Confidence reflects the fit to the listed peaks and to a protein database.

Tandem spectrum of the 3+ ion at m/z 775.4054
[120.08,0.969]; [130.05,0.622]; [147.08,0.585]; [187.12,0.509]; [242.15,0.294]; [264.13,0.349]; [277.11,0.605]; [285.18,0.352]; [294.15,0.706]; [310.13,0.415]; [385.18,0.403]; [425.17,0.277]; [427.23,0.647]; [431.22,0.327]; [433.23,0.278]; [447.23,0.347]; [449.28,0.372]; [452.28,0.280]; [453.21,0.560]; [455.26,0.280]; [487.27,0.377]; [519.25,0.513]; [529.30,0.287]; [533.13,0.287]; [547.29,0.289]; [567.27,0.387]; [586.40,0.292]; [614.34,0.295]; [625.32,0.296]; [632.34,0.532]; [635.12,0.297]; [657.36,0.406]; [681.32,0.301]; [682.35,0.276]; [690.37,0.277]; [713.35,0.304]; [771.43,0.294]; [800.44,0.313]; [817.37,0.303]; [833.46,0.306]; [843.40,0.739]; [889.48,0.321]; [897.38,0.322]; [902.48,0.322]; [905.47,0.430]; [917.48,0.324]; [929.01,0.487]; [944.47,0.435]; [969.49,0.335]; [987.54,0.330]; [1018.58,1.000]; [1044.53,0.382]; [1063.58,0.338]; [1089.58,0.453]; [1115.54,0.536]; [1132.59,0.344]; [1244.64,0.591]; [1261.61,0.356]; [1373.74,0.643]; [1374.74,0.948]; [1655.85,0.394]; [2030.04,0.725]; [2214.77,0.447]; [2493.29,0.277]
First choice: DITKGVQYLNEIKDSVVAGFQ
Estimated probability: 0.90
Modified residues: none; Theoretical neutral mass: 2323.2060 Da; Precursor error: -5.0 ppm; Intensity explained: 24%; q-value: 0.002; Source protein: Elongation factor 2 (EEF2, P13639); Protein positions: 664-684; Protein's organism: Homo sapiens; Precursor neutral mass: 2323.194 Da
Ion assignments: y1 = 147.08, y2 = 294.15, y10 = 1063.58, b8 = 905.47, b9 = 1018.58, b10 = 1132.59, b12 = 1374.74, b16(2+) = 902.48, b18(2+) = 987.54, b20(2+) = 1089.58, imm F = 120.08

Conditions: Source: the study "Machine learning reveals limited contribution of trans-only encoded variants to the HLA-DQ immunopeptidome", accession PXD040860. The sample analysed here came from Homo sapiens. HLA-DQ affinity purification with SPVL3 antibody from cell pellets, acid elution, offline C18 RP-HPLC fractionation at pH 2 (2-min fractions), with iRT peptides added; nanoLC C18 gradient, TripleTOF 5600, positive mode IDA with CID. Recorded for this sample: run type: fraction series; strain: IHW09063; material: HLA-homozygous B lymphoblastoid cells; medium: RPMI with 15% fetal bovine serum and sodium pyruvate; extract: HLA-DQ-bound peptides (SPVL3 antibody affinity eluate); fraction: RP-HPLC fraction 26. The peptides were analyzed without enzymatic digestion. Instrument of acquisition: TripleTOF 5600.